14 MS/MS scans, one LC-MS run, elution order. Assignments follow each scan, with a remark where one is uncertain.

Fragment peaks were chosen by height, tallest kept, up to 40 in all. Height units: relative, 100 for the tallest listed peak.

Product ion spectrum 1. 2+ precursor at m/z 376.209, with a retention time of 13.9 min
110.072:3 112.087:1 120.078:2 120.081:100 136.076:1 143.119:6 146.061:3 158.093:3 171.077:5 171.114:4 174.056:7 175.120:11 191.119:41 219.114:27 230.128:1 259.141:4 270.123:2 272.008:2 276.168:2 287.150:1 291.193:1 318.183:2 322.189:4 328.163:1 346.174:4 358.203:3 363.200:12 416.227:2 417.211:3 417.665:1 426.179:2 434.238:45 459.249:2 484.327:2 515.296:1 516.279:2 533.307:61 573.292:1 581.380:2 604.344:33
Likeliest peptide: FAVASTR
Estimated confidence: 0.99
Formula: C33H54N10O10
Explained intensity: 88%
Source protein: Alpha-1B-glycoprotein (A1bg, Q19LI2)
Location: 461-467
Neutral mass: 750.403 Da
Annotation: R-NH3 immonium 112.09, F immonium 120.08, int. AV-CO 143.12, y1-NH3 158.09, int. AV 171.11, y1 175.12, a2 191.12, b2 219.11, y2-NH3 259.14, y2 276.17, b3 318.18, y3-NH3 346.17, y3 363.20, y4-H2O 416.23, y4-NH3 417.21, y4 434.24, y5-H2O 515.30, y5-NH3 516.28, y5 533.31, y6 604.34

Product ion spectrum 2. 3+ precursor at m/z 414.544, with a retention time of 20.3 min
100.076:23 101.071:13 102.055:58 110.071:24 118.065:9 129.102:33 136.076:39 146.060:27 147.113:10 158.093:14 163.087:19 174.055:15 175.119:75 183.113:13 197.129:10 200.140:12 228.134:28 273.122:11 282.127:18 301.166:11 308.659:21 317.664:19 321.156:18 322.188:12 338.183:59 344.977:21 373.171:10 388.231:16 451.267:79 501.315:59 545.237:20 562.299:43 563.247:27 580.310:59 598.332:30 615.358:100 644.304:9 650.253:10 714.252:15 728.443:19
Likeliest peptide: W(+3.99)KEDVELYR
Estimated confidence: 0.90
Formula: C56H84N14O18
Explained intensity: 51%
Source protein: Apolipoprotein A-I (Apoa1, Q00623)
Location: 131-139
Neutral mass: 1240.610 Da
Annotation: E immonium 102.06, Y immonium 136.08, y1-NH3 158.09, a1 163.09, y1 175.12, b4-H2O++ 273.12, b4++ 282.13, b2-H2O 301.17, y2-NH3 321.16, y2 338.18, int. KED 373.17, y3 451.27, b4-H2O 545.24, y4-H2O 562.30, b4 563.25, y4 580.31, b5-H2O 644.30

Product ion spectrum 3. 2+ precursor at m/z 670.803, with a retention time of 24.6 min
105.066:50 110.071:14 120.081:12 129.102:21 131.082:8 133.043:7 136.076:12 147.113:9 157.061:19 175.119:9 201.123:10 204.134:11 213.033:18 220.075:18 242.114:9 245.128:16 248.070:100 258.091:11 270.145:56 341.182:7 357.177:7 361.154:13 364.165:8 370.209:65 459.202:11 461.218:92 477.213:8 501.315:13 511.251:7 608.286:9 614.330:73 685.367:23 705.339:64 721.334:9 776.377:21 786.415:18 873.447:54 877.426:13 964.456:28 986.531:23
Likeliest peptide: no confident match
Neutral mass: 1339.591 Da

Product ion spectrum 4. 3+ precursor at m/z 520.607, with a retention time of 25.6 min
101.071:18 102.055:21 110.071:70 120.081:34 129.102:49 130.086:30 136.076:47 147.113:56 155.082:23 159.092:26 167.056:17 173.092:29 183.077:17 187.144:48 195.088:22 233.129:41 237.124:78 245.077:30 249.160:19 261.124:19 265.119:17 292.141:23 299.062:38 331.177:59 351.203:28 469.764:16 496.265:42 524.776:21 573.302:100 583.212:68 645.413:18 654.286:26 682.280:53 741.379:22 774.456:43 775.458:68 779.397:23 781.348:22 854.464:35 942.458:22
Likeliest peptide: unknown
Neutral mass: 1558.799 Da

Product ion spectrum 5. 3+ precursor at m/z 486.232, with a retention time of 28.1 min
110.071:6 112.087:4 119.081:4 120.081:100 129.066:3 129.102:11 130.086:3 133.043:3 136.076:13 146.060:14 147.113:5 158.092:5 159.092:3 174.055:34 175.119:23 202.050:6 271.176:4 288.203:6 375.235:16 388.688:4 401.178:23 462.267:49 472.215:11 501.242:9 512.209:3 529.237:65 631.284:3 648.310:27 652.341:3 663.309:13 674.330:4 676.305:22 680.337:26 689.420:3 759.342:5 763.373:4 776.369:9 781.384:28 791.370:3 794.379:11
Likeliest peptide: REDAGFTW(+31.99)SSLR
Estimated confidence: 0.90
Formula: C62H93N19O22
Explained intensity: 76%
Source protein: Lactotransferrin (Ltf, P08071)
Location: 459-470
Neutral mass: 1455.674 Da
Annotation: R-NH3 immonium 112.09, F immonium 120.08, int. AG 129.07, y1-NH3 158.09, W immonium 159.09, y1 175.12, y2-NH3 271.18, y2 288.20, y3 375.24, b3 401.18, y4 462.27, b4 472.22, a5 501.24, b5-NH3 512.21, b5 529.24, a6 648.31, y5-NH3 663.31, b6 676.31, y5 680.34, b7-H2O 759.34, y6-H2O 763.37, y6 781.38

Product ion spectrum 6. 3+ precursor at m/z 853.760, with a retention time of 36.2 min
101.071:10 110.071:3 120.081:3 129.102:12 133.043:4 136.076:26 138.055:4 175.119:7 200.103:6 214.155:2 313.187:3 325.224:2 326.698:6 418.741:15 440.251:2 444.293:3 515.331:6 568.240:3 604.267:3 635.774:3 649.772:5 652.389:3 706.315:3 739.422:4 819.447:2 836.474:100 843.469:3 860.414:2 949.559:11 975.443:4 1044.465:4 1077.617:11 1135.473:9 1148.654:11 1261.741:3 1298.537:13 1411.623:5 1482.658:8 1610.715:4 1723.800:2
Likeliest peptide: KPVDQYEDC(+57.02)YLAQIPSHAVVAR
Estimated confidence: 0.75
Neutral mass: 2558.258 Da
Annotation: Q immonium 101.07, H immonium 110.07, C(cam) immonium 133.04, Y immonium 136.08, y1 175.12, int. AQ 200.10, int. LAQ 313.19, b3 325.22, y6++ 326.70, y8++ 418.74, b4 440.25, y4 444.29, y5 515.33, b9++ 568.24, b10++ 649.77, y6 652.39, b11++ 706.32, y7 739.42, y8-NH3 819.45, y8 836.47, b7 860.41, y9 949.56, b8 975.44, y10 1077.62, b9 1135.47, y11 1148.65, y12 1261.74, b10 1298.54, b11 1411.62, b12 1482.66, b13 1610.72, b14 1723.80

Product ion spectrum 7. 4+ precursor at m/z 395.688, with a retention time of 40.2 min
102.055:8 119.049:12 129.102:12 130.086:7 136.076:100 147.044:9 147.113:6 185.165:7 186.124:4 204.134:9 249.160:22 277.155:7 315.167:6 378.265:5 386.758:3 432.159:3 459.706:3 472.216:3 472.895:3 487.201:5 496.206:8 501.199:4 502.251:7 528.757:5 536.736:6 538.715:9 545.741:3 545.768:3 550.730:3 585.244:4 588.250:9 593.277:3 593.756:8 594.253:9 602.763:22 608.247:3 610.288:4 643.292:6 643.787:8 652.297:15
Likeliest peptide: YIVNVYQISEEGK with a calcium ion in place of two protons (+37.947 Da) (unlocalised)
Estimated confidence: 0.90
Source protein: Fibronectin (Fn1, P11276)
Location: 785-797
Neutral mass: 1578.723 Da
Annotation: E immonium 102.06, y1-H2O 129.10, y1-NH3 130.09, Y immonium 136.08, y1 147.11, y2-H2O 186.12, y2 204.13, a2 249.16, b2 277.16, y3-H2O 315.17, y8-H2O++ 487.20, y8++ 496.21, y9-H2O++ 536.74, y9++ 545.74, y10-H2O++ 593.76, y10-NH3++ 594.25, y10++ 602.76, y11-H2O++ 643.29, y11-NH3++ 643.79, y11++ 652.30

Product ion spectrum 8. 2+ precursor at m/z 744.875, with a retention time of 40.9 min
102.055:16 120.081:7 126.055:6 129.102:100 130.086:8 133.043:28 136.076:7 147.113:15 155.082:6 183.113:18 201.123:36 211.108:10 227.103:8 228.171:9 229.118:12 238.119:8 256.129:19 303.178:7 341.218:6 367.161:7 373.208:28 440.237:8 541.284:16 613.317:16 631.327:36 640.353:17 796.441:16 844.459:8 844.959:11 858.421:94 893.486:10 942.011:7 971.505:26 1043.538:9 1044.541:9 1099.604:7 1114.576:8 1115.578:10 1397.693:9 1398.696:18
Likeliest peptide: C(+39.99)FVKLPEGTTPEK
Estimated confidence: 0.40
Neutral mass: 1487.735 Da
Annotation: E immonium 102.06, F immonium 120.08, y1-H2O 129.10, y1-NH3 130.09, y1 147.11, y3 373.21, b5-H2O 613.32, b5 631.33, y8 858.42, y9 971.51, y10 1099.60

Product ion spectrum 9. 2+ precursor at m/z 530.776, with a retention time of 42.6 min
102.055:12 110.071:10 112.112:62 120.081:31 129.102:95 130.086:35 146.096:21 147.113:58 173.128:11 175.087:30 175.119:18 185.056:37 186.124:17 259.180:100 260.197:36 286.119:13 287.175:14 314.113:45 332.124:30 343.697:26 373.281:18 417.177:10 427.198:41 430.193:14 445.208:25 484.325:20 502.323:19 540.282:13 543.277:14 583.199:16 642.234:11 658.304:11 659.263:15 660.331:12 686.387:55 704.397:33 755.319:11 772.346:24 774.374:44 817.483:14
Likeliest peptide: (+26.02)-FLNAENAQK
Estimated confidence: 0.35
Neutral mass: 1059.537 Da
Annotation: E immonium 102.06, F immonium 120.08, y1-H2O 129.10, y1-NH3 130.09, a1 146.10, y1 147.11, a2 259.18, b2 287.18, y6 660.33, y7 774.37

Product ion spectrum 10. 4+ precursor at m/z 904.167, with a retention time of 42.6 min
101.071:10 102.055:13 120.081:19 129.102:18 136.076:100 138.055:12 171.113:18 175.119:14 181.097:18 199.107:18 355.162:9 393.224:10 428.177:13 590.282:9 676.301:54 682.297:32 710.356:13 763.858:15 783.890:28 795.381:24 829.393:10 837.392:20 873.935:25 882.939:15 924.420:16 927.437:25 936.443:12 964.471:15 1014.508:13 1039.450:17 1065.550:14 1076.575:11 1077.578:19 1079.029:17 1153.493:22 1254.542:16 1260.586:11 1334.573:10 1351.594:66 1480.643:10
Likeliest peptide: KLC(+57.02)M(+15.99)AALSHQP(+15.99)QEFPTYVEPTNDEIC(+57.02)EAFR
Estimated confidence: 0.15
Also possible: KLC(+57.02)M(+15.99)AALSH(+15.99)QPQEFPTYVEPTNDEIC(+57.02)EAFR 0.15
The doubt is over which residue is modified.
Neutral mass: 3612.639 Da
Annotation, taking the likeliest candidate: Q immonium 101.07, E immonium 102.06, F immonium 120.08, Y immonium 136.08, int. PT-CO 171.11, y1 175.12, int. PT-H2O 181.10, int. PT 199.11, y3 393.22, int. PTND 428.18, int. PTYVE 590.28, y11++ 676.30, y5 682.30, b13++ 763.86, y6 795.38, b14++ 837.39, y7 924.42, b16-H2O++ 927.44, b16++ 936.44, y8 1039.45, y9 1153.49, y10 1254.54, y11-NH3 1334.57, y11 1351.59, y12 1480.64

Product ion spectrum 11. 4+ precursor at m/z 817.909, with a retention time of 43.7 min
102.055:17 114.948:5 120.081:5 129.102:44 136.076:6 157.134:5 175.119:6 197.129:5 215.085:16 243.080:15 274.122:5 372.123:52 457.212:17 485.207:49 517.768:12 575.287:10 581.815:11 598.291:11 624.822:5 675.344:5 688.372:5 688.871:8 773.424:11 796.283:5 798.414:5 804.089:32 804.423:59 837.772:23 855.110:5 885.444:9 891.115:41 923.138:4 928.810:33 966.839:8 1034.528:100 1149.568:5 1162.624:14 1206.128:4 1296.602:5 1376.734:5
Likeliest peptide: C(+39.99)VEILC(+57.02)TPPRVENGDGINVKPVYKENER
Estimated confidence: 0.40
Neutral mass: 3267.607 Da
Annotation: E immonium 102.06, Y immonium 136.08, y1 175.12, int. PV 197.13, a2 215.09, b2 243.08, int. LC(+57.02) 274.12, b3 372.12, a4 457.21, b4 485.21, y8++ 517.77, y9++ 581.82, b5 598.29, y5 675.34, y11++ 688.37, y11++ M+1 688.87, y13++ 773.42, y21+++ 804.09, y21+++ M+1 804.42, y22+++ 837.77, y23+++ 891.12, y24+++ 928.81, y8 1034.53, y9 1162.62

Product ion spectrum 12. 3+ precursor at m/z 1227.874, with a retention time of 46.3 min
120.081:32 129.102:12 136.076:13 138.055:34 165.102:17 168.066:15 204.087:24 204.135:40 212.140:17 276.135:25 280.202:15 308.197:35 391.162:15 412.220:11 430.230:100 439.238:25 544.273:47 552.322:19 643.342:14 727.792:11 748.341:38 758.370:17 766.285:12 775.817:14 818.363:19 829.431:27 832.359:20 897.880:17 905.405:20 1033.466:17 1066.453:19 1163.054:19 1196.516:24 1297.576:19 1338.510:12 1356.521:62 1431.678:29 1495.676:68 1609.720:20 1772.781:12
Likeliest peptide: FQDEATC(+57.02)KDTC(+57.02)PPLMLYNPTTYQM(+15.99)DVNPEGK with an M+2 precursor
Estimated confidence: 0.99
Formula: C157H239N39O55S4
Explained intensity: 77%
Source protein: Epidermal growth factor receptor (Egfr, Q01279)
Location: 254-284
Neutral mass: 3680.600 Da (M+2 peak)
Annotation: F immonium 120.08, y1-H2O 129.10, Y immonium 136.08, y2 204.14, b2 276.14, int. PPL 308.20, b3 391.16, y4-H2O 412.22, y4 430.23, int. PPLM 439.24, y5 544.27, int. PPLML 552.32, y6 643.34, y13++ 748.34, y7 758.37, b13++ 775.82, b14++ 832.36, b15++ 897.88, y8 905.41, y9 1033.47, y10 1196.52, y11 1297.58, b11-H2O 1338.51, b11 1356.52, y13-CH4SO 1431.68, y13 1495.68, y14 1609.72, y15 1772.78

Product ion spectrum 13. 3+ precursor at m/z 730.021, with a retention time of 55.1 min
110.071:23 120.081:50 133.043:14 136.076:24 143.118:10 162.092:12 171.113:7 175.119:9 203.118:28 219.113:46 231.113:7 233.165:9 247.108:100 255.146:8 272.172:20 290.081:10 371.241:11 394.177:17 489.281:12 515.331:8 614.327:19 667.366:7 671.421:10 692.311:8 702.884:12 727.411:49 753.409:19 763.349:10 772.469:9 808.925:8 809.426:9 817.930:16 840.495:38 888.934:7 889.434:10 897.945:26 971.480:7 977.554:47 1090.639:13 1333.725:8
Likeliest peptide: (+26.02)-YGFC(+57.02)ETADQLHILNEVPR
Estimated confidence: 0.85
Explained intensity: 86%
Source protein: Complement component C8 gamma chain (C8g, Q8VCG4)
Location: 185-202
Neutral mass: 2187.041 Da
Annotation: H immonium 110.07, F immonium 120.08, C(cam) immonium 133.04, Y immonium 136.08, a1 162.09, y1 175.12, a2 219.11, b2 247.11, y2-NH3 255.15, y2 272.17, int. C(+57.02)E 290.08, y3 371.24, b3 394.18, y8++ 489.28, y5 614.33, y11++ 667.37, y12++ 702.88, y6 727.41, y13++ 753.41, y14-H2O++ 808.93, y14-H2O++ M+1 809.43, y14++ 817.93, y7 840.50, y15-H2O++ 888.93, y15-NH3++ 889.43, y15++ 897.95, y16++ 971.48, y8 977.55, y9 1090.64, y11 1333.73

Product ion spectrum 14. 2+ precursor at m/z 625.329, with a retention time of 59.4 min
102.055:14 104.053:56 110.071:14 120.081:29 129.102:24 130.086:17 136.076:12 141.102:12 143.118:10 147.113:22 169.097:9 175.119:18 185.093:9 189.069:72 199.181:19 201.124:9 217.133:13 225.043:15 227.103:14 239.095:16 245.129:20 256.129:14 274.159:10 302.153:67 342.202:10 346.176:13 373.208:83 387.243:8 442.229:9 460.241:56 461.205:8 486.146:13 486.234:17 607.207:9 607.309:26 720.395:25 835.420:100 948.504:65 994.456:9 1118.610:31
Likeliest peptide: MGLIDLFSPEK
Estimated confidence: 0.99
Formula: C57H92N12O17S
Explained intensity: 75%
Source protein: Antithrombin-III (Serpinc1, P32261)
Location: 371-381
Neutral mass: 1248.643 Da
Annotation: E immonium 102.06, M immonium 104.05, F immonium 120.08, y1-H2O 129.10, y1-NH3 130.09, y1 147.11, int. SP 185.09, b2 189.07, int. PE 227.10, a3 274.16, b3 302.15, int. LID 342.20, y3 373.21, y4-H2O 442.23, y4 460.24, int. FSPE 461.21, y5 607.31, y6 720.40, y7 835.42, y8 948.50, y10 1118.61

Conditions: Sample species: Mus musculus. Aged female mice were fed a high-fat diet with angiotensin II infusion to model HFpEF, then treated with semaglutide, vehicle or pair feeding, and compared with chow controls. Left ventricle and plasma proteomes were measured. The sample: material: blood plasma. Cleaved with trypsin. Fragmentation was done with HCD.